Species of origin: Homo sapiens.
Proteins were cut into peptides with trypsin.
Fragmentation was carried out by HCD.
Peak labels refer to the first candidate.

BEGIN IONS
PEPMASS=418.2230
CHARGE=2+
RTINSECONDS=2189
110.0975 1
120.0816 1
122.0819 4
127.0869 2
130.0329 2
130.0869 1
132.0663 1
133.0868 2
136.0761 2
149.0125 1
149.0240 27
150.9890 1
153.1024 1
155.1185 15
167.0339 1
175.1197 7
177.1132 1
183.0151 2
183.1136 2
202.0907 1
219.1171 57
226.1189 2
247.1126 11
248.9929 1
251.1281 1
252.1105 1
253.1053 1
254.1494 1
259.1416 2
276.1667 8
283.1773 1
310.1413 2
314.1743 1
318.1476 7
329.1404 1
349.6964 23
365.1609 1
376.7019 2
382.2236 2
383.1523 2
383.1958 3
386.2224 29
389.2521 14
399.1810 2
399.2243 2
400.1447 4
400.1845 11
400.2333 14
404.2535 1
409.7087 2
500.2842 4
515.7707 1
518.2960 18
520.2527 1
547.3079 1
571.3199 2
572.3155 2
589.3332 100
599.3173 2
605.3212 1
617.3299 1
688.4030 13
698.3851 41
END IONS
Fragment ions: y1 +R (175.1197), y2 +T (276.1667), y3 +L (389.2521), y4 +E (518.2960), y5 +A (589.3332), y6 +V (688.4030), b2 +M[Oxidation]V (247.1126), b3 +A (318.1476), y2-NH3 (259.1416), y4-H2O (500.2842), y5-H2O (571.3199), b2-CH4SO (183.1136), b3-CH4SO (254.1494), b4-CH4SO (383.1958), a2 (219.1171), prec-CH4SO²⁺ (386.2224), prec-NH3²⁺ (409.7087), int AEL (314.1743)
Possible peptides:
- M[Oxidation]VAELTR (prob. 99%)
Chemical formula: C34H62N10O12S
Backbone bonds with an ion: 6 of 6